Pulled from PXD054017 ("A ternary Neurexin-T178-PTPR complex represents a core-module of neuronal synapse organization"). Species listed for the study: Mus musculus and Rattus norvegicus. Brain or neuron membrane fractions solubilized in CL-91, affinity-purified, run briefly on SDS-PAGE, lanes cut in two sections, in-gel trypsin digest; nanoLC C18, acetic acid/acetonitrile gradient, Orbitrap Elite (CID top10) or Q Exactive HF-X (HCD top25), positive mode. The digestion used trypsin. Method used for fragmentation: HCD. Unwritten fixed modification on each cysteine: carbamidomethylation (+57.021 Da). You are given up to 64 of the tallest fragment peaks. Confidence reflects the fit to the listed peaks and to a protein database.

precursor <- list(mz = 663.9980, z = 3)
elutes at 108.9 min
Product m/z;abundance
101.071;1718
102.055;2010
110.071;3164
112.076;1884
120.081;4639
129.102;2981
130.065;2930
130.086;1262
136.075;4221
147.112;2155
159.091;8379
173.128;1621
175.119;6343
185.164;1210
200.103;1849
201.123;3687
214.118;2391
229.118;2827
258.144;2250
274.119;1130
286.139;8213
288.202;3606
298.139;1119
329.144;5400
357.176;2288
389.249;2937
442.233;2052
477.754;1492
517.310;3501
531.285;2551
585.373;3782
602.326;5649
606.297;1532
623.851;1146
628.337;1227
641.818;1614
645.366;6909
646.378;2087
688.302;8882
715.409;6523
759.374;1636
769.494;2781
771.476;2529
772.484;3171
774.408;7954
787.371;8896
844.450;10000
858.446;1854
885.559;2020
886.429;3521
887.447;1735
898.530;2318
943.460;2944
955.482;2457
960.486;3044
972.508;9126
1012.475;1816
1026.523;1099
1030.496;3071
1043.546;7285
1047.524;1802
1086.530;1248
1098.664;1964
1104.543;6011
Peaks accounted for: {"175.119": "y1+", "288.202": "y2+", "389.249": "y3+", "517.310": "y4+", "645.366": "y5+", "774.408": "y6+", "960.486": "y7+", "1047.524": "y8+", "1104.543": "y9+", "688.302": "b5+", "787.371": "b6+", "886.429": "b7+", "943.460": "b8+", "1030.496": "b9+", "628.337": "y5-NH3+", "1086.530": "y9-H2O+", "1012.475": "b9-H2O+", "759.374": "a6+", "858.446": "a7+", "101.071": "immonium Q", "102.055": "immonium E", "159.091": "immonium W", "646.378": "y5+ 13C", "887.447": "b7+ 13C"}
Rank 1: DRTWEVVGSWEQQTLR (confidence 99%)
Mods: none
Molecular formula: C87H132N26O28
Error: +0.9 ppm
Matched intensity: 42%
Bond coverage: 11 of 15
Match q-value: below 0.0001
Precursor neutral mass: 1988.972 Da
Residues whose order the peaks leave open: D1-E5